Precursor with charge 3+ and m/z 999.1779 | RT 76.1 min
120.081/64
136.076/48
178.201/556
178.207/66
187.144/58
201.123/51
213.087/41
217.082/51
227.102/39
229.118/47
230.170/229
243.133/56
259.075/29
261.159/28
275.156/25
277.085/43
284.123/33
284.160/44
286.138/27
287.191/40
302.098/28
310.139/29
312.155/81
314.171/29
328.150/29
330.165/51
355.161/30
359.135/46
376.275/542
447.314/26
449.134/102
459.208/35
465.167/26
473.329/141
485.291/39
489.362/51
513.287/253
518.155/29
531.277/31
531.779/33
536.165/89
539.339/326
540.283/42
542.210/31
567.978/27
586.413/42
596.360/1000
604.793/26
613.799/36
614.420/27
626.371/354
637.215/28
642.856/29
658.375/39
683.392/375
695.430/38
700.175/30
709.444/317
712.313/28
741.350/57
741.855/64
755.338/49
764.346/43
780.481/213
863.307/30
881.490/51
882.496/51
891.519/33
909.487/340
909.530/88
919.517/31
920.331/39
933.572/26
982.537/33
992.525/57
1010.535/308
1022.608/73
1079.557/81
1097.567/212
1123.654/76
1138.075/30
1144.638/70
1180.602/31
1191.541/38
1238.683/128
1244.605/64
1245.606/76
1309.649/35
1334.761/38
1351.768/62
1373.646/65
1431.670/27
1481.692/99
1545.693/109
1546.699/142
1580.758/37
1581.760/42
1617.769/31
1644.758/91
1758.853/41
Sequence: [TMT6plex]-GPELGPETSM[Oxidation]EGDVLDTLEALGYK[TMT6plex]
Confidence: almost certain
PTMs: a TMT 6/10/11-plex tag on the N-terminus, oxidation on M10 and a TMT 6/10/11-plex tag on K24
Formula: C125[13C]8H213N27[15N]2O46S
Explained intensity: 74%
Bonds covered: 20 of 23
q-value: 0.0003
Taxon: Mus musculus
Peak annotations: 136.076: immonium Y, 201.123: internal LD-28, 217.082: internal DT, 227.102: internal PE, 229.118: internal LD, 230.170: whole tag, 243.133: internal EL, 259.075: internal M[Oxidation]E-18, 277.085: internal M[Oxidation]E, 284.123: internal GPE, 287.191: b1, 302.098: internal EGD, 310.139: internal PET-18, 312.155: internal LDT-18, 314.171: internal LEA, 328.150: internal PET, 330.165: internal LDT, 376.275: y1, 449.134: internal M[Oxidation]EGD, 459.208: internal DTLE, 465.167: internal ETSM[Oxidation], 485.291: a3, 513.287: b3, 539.339: y2, 596.360: y3, 626.371: b4, 683.392: b5, 709.444: y4, 780.481: y5, 881.490: a7, 882.496: a7 isotope, 891.519: y6-18, 909.487: b7, 909.530: y6, 982.537: a8, 992.525: b8-18, 1010.535: b8, 1022.608: y7, 1079.557: b9-18, 1097.567: b9, 1123.654: y8, 1180.602: b10-64, 1238.683: y9, 1244.605: b10, 1245.606: b10 isotope, 1309.649: b11-64, 1351.768: y10, 1373.646: b11, 1481.692: b13-64, 1545.693: b13, 1546.699: b13 isotope, 1580.758: b14-64, 1581.760: b14-64 isotope, 1644.758: b14

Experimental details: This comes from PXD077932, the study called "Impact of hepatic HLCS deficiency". Sample source (organism): Mus musculus. Recorded for this sample: run type: fraction series; material: liver; genotype: Hlcs floxed; time: 24 h fasted; tmt mix: eGFP-injected control and iCre-injected Hlcs liver knockout; fraction: 15. The peptides come from proteins digested with trypsin. MS/MS on Orbitrap Fusion Lumos, fragmentation by HCD.